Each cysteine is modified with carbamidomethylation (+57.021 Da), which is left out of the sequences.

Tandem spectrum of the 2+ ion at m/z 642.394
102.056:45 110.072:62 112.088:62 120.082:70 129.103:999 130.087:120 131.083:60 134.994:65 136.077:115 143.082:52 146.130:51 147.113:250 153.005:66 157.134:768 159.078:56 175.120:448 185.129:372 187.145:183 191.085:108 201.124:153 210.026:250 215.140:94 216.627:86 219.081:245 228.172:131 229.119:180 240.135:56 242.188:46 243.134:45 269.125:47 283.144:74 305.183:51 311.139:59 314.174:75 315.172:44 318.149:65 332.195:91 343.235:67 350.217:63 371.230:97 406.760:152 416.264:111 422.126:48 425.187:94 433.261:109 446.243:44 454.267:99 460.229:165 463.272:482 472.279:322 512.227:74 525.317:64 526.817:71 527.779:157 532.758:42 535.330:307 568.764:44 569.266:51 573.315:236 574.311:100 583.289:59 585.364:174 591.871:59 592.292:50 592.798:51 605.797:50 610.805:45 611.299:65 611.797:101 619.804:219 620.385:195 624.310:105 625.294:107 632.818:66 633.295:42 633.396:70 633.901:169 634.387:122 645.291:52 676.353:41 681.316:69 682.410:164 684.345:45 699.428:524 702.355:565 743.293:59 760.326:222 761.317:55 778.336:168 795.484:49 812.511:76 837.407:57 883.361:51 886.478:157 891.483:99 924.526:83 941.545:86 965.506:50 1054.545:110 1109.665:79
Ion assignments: 102.056 Imm-E, 112.088 Imm-R-NH3, 175.120 y1, 187.145 a2, 215.140 b2, 343.235 b3, 350.217 y6++, 371.230 int. LKE, 406.760 y7++, 454.267 b4-H2O, 472.279 b4, 525.317 int. PVATR, 526.817 y9-NH3++, 535.330 y9++, 585.364 b5, 591.871 y10++, 633.396 p-H2O++, 682.410 b6, 699.428 y6, 795.484 y7-NH3, 812.511 y7, 924.526 y8-NH3, 941.545 y8, 1109.665 b10
Ranking:
  TLKEIPVATRR (99%)
Chemical formula: C56H102N18O16; Calculated mass: 1282.7721 Da; Explained intensity: 26%; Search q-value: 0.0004; From protein: transketolase (Esi_0002_0327, D7FQF5); Taxon: Ectocarpus siliculosus; Residues the ladder does not order: V7-R10

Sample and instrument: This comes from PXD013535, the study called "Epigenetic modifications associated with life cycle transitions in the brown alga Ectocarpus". The sample was obtained from Ectocarpus siliculosus. Experimental condition: strain: Ec32; material: histones from isolated nuclei; extract: acid-extracted histones, SDS-PAGE gel band, protease digest. Digest: trypsin. Acquisition details: instrument Q Exactive HF-X, fragmentation HCD.